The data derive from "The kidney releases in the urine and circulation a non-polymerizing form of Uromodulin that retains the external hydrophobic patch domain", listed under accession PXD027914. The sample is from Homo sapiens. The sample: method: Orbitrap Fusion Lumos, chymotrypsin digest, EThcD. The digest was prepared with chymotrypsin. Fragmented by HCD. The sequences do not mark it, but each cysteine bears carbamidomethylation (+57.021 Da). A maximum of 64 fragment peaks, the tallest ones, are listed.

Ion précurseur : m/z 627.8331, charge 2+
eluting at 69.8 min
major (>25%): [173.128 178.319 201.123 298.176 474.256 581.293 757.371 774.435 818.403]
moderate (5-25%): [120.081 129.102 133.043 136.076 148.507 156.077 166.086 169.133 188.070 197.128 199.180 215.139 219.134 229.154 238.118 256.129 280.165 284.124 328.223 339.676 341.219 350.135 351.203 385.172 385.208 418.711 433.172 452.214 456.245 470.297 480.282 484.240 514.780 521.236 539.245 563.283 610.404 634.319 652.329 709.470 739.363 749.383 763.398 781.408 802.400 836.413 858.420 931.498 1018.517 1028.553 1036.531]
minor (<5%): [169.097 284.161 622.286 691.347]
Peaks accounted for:
m/z 219.134: y2 +IS
m/z 474.256: y5 +PAS
m/z 757.371: y8 +PGE
m/z 858.420: y9 +T
m/z 201.123: b2 +SL
m/z 298.176: b3 +P
m/z 781.408: b8
m/z 1036.531: b11 +PAS
m/z 456.245: y5-H2O
m/z 739.363: y8-H2O
m/z 280.165: b3-H2O
m/z 480.282: b5-H2O
m/z 763.398: b8-H2O
m/z 1018.517: b11-H2O
m/z 173.128: a2
m/z 238.118: internal TPG-H2O
m/z 256.129: internal TPG
m/z 284.124: internal PGE
m/z 385.172: internal TPGE
m/z 452.214: internal PGEPA
m/z 539.245: internal PGEPAS
m/z 581.293: internal PVTPGE
Plausible peptides:
1. SLPVTPGEPASIS (confident, 99%)
Modified residues: none
Formula: C55H91N13O20
Precursor mass error: +1.0 ppm
Explained intensity: 44%
Cleavages seen: 6 of 12
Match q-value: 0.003
Specificity: one end was not made by the enzyme
Residues the ladder does not order: S1-L2, P6-E8, P9-S11, I12-S13